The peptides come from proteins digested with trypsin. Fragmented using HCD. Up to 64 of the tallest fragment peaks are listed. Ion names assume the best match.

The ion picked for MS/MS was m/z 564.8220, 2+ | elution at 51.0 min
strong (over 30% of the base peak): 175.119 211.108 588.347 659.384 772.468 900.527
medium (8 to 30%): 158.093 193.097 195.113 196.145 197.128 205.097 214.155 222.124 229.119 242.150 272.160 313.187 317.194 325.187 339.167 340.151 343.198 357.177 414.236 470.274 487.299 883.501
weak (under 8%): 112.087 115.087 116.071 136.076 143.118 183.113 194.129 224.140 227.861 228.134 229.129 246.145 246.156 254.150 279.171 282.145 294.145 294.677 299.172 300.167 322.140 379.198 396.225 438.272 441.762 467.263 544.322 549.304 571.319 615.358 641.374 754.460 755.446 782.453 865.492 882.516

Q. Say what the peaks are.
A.
| m/z | ion |
|---|---|
| 112.087 | imm. R-NH3 |
| 158.093 | y1-NH3 |
| 175.119 | y1 |
| 229.129 | y2-NH3 |
| 246.156 | y2 |
| 254.150 | b3-H2O |
| 272.160 | b3 |
| 325.187 | b4-H2O |
| 343.198 | b4 |
| 396.225 | b5-H2O |
| 414.236 | b5 |
| 467.263 | b6-H2O |

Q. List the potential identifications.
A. TAVAAATVPTAR (confidence 99%)

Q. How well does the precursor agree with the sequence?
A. Theoretical m/z = 564.8222, thus error = -0.4 ppm.